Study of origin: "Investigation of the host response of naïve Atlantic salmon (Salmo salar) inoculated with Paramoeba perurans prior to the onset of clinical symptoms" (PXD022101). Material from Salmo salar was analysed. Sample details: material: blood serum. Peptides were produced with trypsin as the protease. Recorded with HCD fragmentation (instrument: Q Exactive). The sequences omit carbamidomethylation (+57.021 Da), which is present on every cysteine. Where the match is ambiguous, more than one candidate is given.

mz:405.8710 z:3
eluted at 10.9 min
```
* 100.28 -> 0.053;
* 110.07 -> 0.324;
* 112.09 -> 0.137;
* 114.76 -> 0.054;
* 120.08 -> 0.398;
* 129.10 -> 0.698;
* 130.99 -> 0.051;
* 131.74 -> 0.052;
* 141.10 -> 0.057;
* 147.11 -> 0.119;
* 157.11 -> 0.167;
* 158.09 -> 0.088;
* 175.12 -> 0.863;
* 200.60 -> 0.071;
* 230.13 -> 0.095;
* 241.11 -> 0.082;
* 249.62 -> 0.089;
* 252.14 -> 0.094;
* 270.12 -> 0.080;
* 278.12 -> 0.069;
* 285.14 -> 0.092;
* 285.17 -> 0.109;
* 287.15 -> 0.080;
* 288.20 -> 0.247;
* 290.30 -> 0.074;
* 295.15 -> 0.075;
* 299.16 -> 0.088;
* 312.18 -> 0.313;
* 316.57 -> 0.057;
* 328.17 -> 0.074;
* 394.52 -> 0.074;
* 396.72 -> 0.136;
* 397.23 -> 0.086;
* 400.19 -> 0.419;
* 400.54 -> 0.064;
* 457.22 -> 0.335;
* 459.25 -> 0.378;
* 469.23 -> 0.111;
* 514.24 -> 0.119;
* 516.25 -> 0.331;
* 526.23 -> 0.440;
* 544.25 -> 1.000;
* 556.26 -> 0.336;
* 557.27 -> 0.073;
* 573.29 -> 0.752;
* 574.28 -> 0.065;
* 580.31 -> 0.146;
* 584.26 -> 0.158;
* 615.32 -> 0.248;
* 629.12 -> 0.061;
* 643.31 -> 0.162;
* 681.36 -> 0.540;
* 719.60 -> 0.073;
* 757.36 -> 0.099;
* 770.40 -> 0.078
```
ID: RQDGSVNFHR, 0.99
Chemical formula: C50H78N20O16 | Error: +0.6 ppm | Bond coverage: 8 of 9 | Residues whose order the peaks leave open: R1-Q2
Identified fragments:
mz,ion
110.07,immonium H
112.09,immonium R-NH3
120.08,immonium F
157.11,y1-H2O
158.09,y1-NH3
175.12,y1
200.60,b3++
230.13,y3++
285.14,internal-FH
285.17,b2
287.15,y4++
295.15,y2-NH3
312.18,y2
400.19,b3
457.22,b4
459.25,y3
516.25,a5
526.23,b5-H2O
544.25,b5
556.26,y4-NH3
573.29,y4
615.32,a6
643.31,b6
757.36,b7